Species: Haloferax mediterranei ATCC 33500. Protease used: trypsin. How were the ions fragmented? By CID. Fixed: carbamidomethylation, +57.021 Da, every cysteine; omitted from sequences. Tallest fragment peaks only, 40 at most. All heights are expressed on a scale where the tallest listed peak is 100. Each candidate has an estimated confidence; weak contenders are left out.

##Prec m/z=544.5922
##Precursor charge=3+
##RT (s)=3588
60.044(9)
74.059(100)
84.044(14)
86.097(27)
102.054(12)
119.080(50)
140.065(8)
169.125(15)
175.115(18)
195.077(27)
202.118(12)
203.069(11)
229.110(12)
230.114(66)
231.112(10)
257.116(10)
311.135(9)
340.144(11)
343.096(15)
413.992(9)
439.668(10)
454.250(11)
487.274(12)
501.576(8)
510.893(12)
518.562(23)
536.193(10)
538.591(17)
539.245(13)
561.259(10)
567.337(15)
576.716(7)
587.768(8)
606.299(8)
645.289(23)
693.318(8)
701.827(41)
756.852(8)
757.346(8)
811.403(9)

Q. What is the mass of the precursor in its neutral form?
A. Mass (neutral) 1630.755 Da, computed as (m/z − 1.00728) × 3.

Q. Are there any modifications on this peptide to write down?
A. No, none to report.

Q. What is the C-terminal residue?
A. Arginine (R)

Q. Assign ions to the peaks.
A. y1 +R 175.115, y4 +AAH 454.250, y5 +L 567.337, y7 +DE 811.403, y10++ +EFS 587.768, y11++ +D 645.289, y12++ +L 701.827, b2 +TQ 230.114, y12-NH3++ 693.318, y13-H2O++ 756.852, y13-NH3++ 757.346, a1 74.059, a2 202.118, precursor-H2O+++ 538.591, S immonium 60.044, E-H2O immonium 84.044, L/I immonium 86.097, E immonium 102.054

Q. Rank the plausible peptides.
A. TQLDEFSDELAAHR
Match confidence: 0.99

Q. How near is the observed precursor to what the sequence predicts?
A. Taking 544.5935 as the calculated m/z, the error equals -2.4 ppm.